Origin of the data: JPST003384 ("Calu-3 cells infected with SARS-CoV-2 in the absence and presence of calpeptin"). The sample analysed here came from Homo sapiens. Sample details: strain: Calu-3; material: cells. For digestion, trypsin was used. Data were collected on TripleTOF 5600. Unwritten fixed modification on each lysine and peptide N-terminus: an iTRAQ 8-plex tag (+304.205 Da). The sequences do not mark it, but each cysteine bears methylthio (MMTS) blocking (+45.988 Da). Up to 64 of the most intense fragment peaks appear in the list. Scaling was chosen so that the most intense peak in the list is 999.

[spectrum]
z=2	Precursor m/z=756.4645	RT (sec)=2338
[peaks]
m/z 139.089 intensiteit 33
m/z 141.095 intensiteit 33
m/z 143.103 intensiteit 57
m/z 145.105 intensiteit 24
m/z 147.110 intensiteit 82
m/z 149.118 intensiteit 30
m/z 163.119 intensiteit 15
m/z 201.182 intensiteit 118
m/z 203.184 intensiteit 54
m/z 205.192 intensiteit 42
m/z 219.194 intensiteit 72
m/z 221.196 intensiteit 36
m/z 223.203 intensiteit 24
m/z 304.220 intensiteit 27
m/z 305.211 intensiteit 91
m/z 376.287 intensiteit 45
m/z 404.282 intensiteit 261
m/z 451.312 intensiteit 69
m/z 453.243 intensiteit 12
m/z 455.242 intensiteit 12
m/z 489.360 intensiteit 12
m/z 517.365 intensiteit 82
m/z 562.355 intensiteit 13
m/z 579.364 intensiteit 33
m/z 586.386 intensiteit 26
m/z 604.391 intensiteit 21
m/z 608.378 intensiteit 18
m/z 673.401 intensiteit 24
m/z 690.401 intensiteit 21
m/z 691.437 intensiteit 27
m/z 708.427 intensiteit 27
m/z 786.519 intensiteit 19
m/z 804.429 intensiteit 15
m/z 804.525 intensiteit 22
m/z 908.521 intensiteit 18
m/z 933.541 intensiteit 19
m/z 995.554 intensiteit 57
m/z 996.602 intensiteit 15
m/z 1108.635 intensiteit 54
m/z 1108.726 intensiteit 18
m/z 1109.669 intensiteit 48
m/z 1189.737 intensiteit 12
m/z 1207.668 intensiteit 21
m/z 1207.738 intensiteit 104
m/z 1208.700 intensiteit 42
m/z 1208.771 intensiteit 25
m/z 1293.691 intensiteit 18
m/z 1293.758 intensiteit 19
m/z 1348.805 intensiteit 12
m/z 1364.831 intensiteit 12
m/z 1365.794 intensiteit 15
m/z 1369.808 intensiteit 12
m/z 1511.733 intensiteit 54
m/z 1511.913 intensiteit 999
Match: VISSIEQK
Confidence in the match: 60%
Other candidates: VLSSIEQK [35%]
These differ only by I and L, which have the same mass.
Neutral mass: 1510.914 Da
Matched peaks, assuming the first: 305.211 is whole tag | 376.287 is a1 | 404.282 is b1 | 451.312 is y1 | 489.360 is a2 | 517.365 is b2 | 562.355 is y2-NH3 | 579.364 is y2 | 586.386 is b3-H2O | 604.391 is b3 | 673.401 is b4-H2O | 690.401 is y3-H2O | 691.437 is b4 | 708.427 is y3 | 804.525 is b5 | 908.521 is y5 | 933.541 is b6 | 995.554 is y6 | 1108.635 is y7 | 1511.913 is prec